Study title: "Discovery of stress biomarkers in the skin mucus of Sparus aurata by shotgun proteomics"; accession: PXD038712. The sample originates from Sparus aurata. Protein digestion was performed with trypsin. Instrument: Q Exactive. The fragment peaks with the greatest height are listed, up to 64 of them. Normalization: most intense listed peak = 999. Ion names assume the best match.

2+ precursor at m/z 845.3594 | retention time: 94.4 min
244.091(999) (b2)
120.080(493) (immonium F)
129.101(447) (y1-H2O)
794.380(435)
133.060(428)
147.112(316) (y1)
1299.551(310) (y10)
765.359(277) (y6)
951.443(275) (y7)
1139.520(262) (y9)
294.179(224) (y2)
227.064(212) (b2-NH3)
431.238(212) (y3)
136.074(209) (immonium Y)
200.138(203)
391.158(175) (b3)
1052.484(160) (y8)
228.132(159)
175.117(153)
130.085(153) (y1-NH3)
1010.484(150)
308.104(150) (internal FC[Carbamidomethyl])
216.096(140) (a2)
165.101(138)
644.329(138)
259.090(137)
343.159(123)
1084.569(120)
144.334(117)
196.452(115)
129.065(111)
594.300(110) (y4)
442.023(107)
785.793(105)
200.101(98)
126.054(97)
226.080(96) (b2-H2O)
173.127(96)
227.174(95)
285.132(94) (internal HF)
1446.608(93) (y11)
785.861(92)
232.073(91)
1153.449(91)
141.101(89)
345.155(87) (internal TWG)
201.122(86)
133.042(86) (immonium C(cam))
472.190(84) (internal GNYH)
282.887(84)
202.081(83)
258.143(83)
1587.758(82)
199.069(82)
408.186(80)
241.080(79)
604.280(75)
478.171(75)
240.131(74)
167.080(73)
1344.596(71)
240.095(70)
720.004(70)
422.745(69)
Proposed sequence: DQFC[Carbamidomethyl]STWGNYHFK (99%)
PTMs: carbamidomethylation on C4; Formula: C77H100N20O22S; Cleavages seen: 10 of 12; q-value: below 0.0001; Stretches of unproven order: D1-Q2, G8-N9